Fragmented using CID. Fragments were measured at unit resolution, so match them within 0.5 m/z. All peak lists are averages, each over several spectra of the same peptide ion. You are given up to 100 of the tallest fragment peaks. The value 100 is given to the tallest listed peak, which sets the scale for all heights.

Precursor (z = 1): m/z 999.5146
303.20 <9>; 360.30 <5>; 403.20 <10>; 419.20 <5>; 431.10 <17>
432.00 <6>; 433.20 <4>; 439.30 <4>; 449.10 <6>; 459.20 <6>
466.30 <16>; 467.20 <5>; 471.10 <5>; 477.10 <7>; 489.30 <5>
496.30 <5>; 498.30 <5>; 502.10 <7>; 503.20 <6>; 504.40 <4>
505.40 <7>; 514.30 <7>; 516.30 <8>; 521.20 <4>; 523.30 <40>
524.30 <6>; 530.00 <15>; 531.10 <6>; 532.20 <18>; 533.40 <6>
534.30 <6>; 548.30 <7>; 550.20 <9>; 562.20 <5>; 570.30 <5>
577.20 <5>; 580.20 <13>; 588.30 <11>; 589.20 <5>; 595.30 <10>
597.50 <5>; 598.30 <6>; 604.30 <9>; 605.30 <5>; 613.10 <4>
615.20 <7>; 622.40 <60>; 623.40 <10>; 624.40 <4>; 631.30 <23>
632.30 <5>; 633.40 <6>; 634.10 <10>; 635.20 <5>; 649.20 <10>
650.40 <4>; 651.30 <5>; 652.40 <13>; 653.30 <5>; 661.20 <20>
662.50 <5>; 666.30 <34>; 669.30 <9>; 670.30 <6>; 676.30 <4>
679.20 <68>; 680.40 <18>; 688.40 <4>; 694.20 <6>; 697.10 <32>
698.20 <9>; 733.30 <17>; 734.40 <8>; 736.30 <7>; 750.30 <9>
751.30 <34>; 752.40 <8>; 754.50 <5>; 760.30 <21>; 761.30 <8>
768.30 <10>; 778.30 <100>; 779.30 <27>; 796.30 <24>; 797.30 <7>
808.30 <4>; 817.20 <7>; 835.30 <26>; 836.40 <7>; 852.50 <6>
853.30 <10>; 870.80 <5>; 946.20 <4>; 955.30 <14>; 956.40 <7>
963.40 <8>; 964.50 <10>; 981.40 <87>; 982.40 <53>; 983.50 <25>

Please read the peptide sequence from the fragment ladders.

The precursor m/z of 999.5146 at charge 1+ translates to a neutral mass of 998.507 Da.

From a start of water plus a proton (19.018), the y ions read from the C-terminal end:
y? 303.20: +284.18 = a gap that could be F + H, or H + M(+15.99), or K/Q + R
y? 466.30: +163.10 = Y
y? 523.30: +57.00 = G
y? 622.40: +99.10 = V
y? 751.30: +128.90 = E
From the last y ion to the intact peptide (MH+): 248.21 = a gap that could be F + T, or M(+15.99) + T

From the N-terminus, the b series, with one proton (1.007) as its origin:
b? 697.10: +696.09 = residues not identified by this step
b? 796.30: +99.20 = V
b? 853.30: +57.00 = G
From the last b ion to the whole peptide (MH+, less water): 128.20 = K/Q

Reading, N- to C-terminus: [248.21]EVGYVG(K/Q) (unresolved stretches are given as masses).

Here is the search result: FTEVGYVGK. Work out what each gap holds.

FT weighs 248.116, for the gap of 248.21.
The whole peptide comes to 998.507 Da, against 998.507 measured.

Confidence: 99%
Fragment ions: y(3) = 303.20; y(4) = 466.30; y(4) M+1 = 467.20; b(5)-H2O = 516.30; y(5) = 523.30; y(5) M+1 = 524.30; y(6) = 622.40; y(6) M+1 = 623.40; a(6) = 669.30; b(6)-H2O = 679.20; b(6) = 697.10; b(6) M+1 = 698.20; y(7)-H2O = 733.30; y(7)-H2O M+1 = 734.40; y(7) = 751.30; y(7) M+1 = 752.40; a(7) = 768.30; b(7)-H2O = 778.30; b(7)-H2O M+1 = 779.30; b(7) = 796.30; b(7) M+1 = 797.30; b(8)-H2O = 835.30; b(8)-H2O M+1 = 836.40; b(8) = 853.30; prec-H2O = 981.40